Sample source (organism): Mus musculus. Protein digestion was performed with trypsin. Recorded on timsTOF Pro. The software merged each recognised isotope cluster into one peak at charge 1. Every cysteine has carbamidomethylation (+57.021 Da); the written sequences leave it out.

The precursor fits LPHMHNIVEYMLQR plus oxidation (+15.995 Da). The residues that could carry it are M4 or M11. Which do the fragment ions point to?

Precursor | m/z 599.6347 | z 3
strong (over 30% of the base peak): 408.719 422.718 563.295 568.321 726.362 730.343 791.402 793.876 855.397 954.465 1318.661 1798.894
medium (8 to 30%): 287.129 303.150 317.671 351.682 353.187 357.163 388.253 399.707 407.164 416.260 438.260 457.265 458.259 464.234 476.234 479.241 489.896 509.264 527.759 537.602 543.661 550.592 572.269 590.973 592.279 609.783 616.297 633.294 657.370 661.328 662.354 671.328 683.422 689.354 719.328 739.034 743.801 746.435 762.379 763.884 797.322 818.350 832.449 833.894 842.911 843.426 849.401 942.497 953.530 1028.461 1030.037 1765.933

LPHMHNIVEYM[+15.9949]LQR, modified at M11. With the modification on M11 there is a fit to b6 at 730.343, y6 at 855.397 and y7 at 954.465; with it on M4 there is not.

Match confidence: 99%
Matched peaks:
b6-17(2+): 357.16
y3: 416.26
b4: 479.24
b9-17(2+): 527.76
y4: 563.30
b5: 616.30
y5: 726.36
b6: 730.34
y6-64: 791.40
y12(2+): 793.88
y13-17(2+): 833.89
b7: 843.43
y6: 855.40
b8: 942.50
y7: 954.47
y10: 1318.66